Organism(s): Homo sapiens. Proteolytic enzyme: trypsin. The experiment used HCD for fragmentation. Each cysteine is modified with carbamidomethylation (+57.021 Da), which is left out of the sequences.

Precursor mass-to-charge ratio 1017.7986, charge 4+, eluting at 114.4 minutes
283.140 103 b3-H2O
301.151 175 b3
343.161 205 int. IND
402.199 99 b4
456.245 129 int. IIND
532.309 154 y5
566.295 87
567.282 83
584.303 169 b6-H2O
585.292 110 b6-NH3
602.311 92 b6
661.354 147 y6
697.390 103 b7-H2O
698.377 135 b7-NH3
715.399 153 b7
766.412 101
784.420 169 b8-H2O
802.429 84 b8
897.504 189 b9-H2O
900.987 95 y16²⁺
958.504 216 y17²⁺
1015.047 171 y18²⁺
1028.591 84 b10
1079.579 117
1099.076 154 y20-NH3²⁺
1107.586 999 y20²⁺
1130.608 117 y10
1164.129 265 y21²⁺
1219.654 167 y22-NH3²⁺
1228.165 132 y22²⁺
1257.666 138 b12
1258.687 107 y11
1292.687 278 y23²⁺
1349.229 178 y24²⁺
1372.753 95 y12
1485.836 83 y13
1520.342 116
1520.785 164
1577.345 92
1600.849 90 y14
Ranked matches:
#1 NSVTSLLSIINDLLEQLGQLDTVDLNKLNEIEGTLNK via the M+1 peak (80%)
#2 NSVTSLLSIIN[Deamidated]DLLEQLGQLDTVDLNKLNEIEGTLNK (10%)
A deamidated peptide is hard to tell from a heavier isotope of the unmodified one.
From protein: Laminin subunit gamma-1 (LAMC1, P11047)
Species: Homo sapiens